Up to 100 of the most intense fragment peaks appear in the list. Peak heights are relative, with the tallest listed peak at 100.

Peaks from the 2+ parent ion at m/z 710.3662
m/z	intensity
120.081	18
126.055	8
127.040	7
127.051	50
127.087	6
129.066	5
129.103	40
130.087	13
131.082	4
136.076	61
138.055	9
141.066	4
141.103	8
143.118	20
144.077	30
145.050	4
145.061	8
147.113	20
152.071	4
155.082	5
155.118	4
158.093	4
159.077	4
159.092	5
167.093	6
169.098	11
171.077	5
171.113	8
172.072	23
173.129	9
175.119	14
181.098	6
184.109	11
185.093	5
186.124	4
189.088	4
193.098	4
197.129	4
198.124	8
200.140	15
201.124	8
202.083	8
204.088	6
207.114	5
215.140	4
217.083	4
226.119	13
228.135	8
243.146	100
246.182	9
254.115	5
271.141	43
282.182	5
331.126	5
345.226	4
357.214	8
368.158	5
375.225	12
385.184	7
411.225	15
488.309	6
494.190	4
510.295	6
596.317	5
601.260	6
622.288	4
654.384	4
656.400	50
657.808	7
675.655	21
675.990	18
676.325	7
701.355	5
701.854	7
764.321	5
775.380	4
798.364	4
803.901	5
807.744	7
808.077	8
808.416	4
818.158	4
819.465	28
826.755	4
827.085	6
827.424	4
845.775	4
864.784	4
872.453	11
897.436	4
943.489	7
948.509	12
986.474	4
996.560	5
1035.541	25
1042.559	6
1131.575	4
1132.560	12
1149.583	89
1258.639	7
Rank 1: [Carbamidomethyl]-NVNSEYPAIEVK
Estimated confidence: 55%
Alternative assignments: none in contention
Peak annotations:
m/z 243.146: a2
m/z 1149.583: y10
m/z 136.076: immonium Y
m/z 656.400: y6
m/z 271.141: b2
m/z 129.103: y1-H2O
m/z 144.077: a1
m/z 819.465: y7
m/z 1035.541: y9
m/z 172.072: b1
m/z 147.113: y1
m/z 411.225: internal PAIE
m/z 130.087: y1-NH3
m/z 948.509: y8
m/z 375.225: y3
m/z 1132.560: y10-NH3
m/z 169.098: internal PA
m/z 246.182: y2
m/z 202.083: internal NS
m/z 141.103: internal PA-CO
m/z 357.214: y3-H2O
m/z 701.854: p-NH3^2
m/z 385.184: b3
m/z 510.295: internal PAIEV
m/z 488.309: y4
m/z 601.260: b5
m/z 331.126: internal NSE
m/z 282.182: internal PAI
m/z 254.115: b2-NH3
m/z 701.355: p-H2O^2
m/z 764.321: b6
m/z 368.158: b3-NH3
m/z 217.083: internal SE
m/z 1131.575: y10-H2O
m/z 189.088: internal SE-CO
m/z 494.190: internal NSEY

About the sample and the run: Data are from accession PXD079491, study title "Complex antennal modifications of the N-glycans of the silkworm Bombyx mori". Sample species: Bombyx mori. The sample: extract: HILIC glycopeptide enrichment, trypsin in-solution digest. Enzymatic digestion was performed using trypsin. MS2 spectra: HCD, acquired on Q Exactive HF.